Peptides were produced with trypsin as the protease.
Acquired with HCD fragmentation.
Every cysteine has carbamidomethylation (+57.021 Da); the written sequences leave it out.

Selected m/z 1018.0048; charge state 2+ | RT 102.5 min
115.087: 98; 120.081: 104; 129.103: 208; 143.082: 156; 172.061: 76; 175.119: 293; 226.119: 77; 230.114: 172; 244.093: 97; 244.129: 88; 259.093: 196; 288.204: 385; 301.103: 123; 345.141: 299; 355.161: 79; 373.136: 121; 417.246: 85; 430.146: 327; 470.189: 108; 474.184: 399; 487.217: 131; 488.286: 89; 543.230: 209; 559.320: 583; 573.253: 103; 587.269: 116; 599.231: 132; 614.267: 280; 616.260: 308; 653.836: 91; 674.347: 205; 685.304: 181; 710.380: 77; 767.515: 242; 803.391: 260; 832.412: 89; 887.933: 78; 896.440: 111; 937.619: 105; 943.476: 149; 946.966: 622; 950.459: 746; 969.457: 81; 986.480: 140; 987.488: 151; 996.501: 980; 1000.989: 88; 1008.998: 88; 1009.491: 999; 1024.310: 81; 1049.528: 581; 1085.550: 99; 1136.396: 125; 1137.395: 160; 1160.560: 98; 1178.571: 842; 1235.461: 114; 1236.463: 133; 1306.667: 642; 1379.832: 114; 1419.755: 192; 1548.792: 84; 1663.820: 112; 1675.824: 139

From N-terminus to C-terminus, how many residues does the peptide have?
17 amino acid residues.

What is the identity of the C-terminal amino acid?
R, arginine.

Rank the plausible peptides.
(carb)-VTQDELKEVFEDAAEIR (0.99)

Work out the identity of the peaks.
a1 at 115.09, imm(F) at 120.08, b1 at 143.08, y1 at 175.12, b2-H2O at 226.12, int TQ at 230.11, int QD at 244.09, b2 at 244.13, y2 at 288.20, int TQD at 345.14, b3-NH3 at 355.16, int QDE at 373.14, y3 at 417.25, b4-NH3 at 470.19, int TQDE at 474.18, b4 at 487.22, y4 at 488.29, y5 at 559.32, b5-NH3 at 599.23, b5 at 616.26, y11^2+ at 653.84, y6 at 674.35, y12^2+ at 710.38, y7 at 803.39, y14^2+ at 832.41, y15-NH3^2+ at 887.93, y15^2+ at 896.44, y16^2+ at 946.97, y8 at 950.46, b8-NH3 at 969.46, b8 at 986.48, b8 iso1 at 987.49, parent-H2O^2+ at 1009.00, parent-NH3^2+ at 1009.49, y9 at 1049.53, b9 at 1085.55, y10-H2O at 1160.56, y10 at 1178.57, y11 at 1306.67, y12 at 1419.76, y13 at 1548.79, y14 at 1663.82